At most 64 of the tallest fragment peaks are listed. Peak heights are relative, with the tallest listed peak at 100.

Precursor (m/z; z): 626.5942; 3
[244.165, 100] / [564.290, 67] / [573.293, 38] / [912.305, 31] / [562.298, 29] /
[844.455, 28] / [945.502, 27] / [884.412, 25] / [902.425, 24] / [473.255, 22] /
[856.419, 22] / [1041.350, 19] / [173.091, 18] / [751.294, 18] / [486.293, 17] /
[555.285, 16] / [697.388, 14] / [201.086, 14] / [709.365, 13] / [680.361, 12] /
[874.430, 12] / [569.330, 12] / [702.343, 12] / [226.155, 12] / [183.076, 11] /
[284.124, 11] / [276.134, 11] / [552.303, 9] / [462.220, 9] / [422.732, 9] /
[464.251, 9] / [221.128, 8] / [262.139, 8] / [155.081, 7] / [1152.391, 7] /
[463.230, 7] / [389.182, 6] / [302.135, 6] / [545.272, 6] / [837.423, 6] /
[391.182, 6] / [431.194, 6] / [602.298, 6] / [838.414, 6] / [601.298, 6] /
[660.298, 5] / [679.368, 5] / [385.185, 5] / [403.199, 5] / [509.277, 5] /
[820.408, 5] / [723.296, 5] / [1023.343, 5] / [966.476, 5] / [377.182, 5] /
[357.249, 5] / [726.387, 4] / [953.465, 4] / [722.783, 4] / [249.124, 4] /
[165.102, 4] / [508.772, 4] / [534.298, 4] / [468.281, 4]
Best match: KYNGVFQEC(+58.01)C(+58.01)QAEDK
Certainty: 99%
Not ruled out: n/a
Modifications: carboxymethylation on C9 and carboxymethylation on C10 | Precursor error: +0.0 ppm | Matched intensity: 21% | Protein match: Albumin (ALB, P02769) | Organism: Bos taurus | Precursor neutral mass: 1876.761 Da | Specificity: one end was not made by the enzyme
Fragment matches: 262.139 y2, 389.182 b3-NH3, 391.182 y3, 462.220 y4, 463.230 b4, 545.272 b5-NH3, 562.298 b5, 709.365 b6, 751.294 y6, 837.423 b7, 912.305 y7, 966.476 b8, 1023.343 y8-H2O, 1041.350 y8, 1152.391 y9-NH3

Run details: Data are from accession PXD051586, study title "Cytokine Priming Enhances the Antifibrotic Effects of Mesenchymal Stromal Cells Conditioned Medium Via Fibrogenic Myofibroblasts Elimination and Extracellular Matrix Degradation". Organism of origin: Homo sapiens. Sample conditions: strain: adipose-derived mesenchymal stromal cells; material: conditioned medium; treatment: none (resting); extract: proteins retained on 3 kDa filter. Proteins were subjected to digestion with trypsin. The mass spectrometer used for acquisition was Orbitrap Fusion.